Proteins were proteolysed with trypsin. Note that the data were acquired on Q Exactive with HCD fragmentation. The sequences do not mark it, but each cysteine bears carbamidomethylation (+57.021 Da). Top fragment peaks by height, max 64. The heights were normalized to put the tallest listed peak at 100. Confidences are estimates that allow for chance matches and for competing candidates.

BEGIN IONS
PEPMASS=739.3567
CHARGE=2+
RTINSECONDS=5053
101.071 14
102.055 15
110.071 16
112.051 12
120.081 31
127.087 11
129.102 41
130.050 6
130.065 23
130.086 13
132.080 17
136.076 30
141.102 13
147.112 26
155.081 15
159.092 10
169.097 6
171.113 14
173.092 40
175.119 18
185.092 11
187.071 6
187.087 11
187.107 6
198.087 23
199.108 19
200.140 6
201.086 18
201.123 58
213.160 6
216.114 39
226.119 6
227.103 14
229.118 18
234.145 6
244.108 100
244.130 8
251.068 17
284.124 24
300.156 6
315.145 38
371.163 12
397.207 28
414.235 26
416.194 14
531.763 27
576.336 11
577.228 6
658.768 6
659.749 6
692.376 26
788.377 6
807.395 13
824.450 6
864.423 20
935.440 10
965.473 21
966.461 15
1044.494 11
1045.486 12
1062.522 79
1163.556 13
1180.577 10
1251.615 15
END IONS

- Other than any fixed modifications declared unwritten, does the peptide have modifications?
  Yes. What should be reported: deamidation on N8.

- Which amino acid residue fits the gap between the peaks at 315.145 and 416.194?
  Delta = 101.049; match: threonine (T) (residue mass 101.048).

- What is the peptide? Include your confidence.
  GWATPTGN(deam)GFNNLK
Probability: 98%

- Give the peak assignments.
  imm F 120.08
y1-H2O 129.10
y1-NH3 130.09
y1 147.11
internal AT-H2O 155.08
imm W 159.09
internal TP-CO 171.11
internal AT 173.09
internal TP 199.11
a2 216.11
b2 244.11
internal TPT 300.16
b3 315.15
b4 416.19
y10++ 531.76
y6 692.38
y7 807.40
y8 864.42
y9 965.47
y10-H2O 1044.49
y10-NH3 1045.49
y10 1062.52
y11 1163.56

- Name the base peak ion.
  m/z: 244.108 | Ion: b2 | Description: the first 2 residues (GW), charge 1+

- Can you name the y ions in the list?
  y1, y6, y7, y8, y9, y10 and y11.